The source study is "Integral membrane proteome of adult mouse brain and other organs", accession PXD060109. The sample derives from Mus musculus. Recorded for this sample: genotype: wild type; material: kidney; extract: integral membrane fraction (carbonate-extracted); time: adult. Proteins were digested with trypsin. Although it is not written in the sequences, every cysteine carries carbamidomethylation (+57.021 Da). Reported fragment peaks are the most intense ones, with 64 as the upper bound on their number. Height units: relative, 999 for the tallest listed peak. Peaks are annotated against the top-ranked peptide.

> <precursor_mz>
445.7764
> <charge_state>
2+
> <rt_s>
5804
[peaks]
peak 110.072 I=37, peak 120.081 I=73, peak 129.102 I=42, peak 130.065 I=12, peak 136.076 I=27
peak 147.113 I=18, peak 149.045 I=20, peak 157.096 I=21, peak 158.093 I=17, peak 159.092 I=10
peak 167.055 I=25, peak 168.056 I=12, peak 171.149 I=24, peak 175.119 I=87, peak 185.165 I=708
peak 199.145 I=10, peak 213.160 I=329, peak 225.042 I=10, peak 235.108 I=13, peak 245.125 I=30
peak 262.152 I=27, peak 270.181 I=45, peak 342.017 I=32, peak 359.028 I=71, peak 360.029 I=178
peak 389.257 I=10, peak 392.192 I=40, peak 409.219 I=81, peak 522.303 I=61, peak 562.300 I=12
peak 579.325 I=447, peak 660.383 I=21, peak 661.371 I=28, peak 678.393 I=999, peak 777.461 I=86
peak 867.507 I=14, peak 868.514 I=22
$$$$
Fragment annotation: {"678.393": "y6", "185.165": "a2", "579.325": "y5", "213.160": "b2", "175.119": "y1", "777.461": "y7", "409.219": "y3", "120.081": "Imm-F", "522.303": "y4", "270.181": "VGL internal", "129.102": "VG-CO internal", "392.192": "y3-NH3", "245.125": "y2-NH3", "661.371": "y6-NH3", "262.152": "y2", "171.149": "VV-CO internal", "660.383": "y6-H2O", "157.096": "VG internal", "158.093": "y1-NH3", "235.108": "FS internal", "562.300": "y5-NH3", "199.145": "VV internal"}
Candidate: LVVGLFSR (99%)
Molecular formula: C42H71N11O10 | Explained intensity: 87% | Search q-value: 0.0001 | Species: Mus musculus | Precursor neutral mass: 889.538 Da | Order taken from the database: none